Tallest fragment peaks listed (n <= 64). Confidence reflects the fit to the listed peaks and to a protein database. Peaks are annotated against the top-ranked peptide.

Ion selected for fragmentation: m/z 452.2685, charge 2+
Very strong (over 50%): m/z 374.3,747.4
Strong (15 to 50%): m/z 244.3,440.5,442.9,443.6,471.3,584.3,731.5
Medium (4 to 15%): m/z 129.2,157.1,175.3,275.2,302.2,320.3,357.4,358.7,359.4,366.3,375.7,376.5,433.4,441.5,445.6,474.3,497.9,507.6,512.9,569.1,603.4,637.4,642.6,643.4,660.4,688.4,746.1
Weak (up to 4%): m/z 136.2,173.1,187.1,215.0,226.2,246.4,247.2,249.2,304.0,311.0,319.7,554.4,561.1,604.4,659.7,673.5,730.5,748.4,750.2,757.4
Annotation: 129.2 y1-H2O; 173.1 b2; 302.2 b3-H2O; 320.3 b3; 366.3 y6++; 374.3 y3; 433.4 b4; 443.6 p-H2O++; 471.3 y4; 584.3 y5; 643.4 b6; 731.5 y6; 757.4 b7
Candidate sequences:
- ATFLPLNK [99%]
Chemical formula: C43H70N10O11 | Calculated monoisotopic mass: 902.5226 Da | Error: -0.1 ppm | Bond coverage: 6 of 7 | From protein: Chromosome partition protein Smc (smc, A0ABT6EYM1) | Protein positions: 606-613 | Precursor neutral mass: 902.522 Da

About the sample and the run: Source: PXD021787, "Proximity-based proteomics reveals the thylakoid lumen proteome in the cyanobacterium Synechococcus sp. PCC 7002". The study covers Synechococcus sp. and Picosynechococcus sp. PCC 7002. Experimental condition: strain: PCC 7002; material: cells; medium: A+ medium, 37 °C, continuous light; treatment: biotin-phenol 2.5 mM 30 min then H2O2 10 mM 1 min (APEX2 labelling); extract: streptavidin enrichment of biotinylated proteins, on-bead trypsin digest. Digest: trypsin. Measurements were performed with Q Exactive HF-X as the instrument. Fragment tolerance: 0.5 m/z.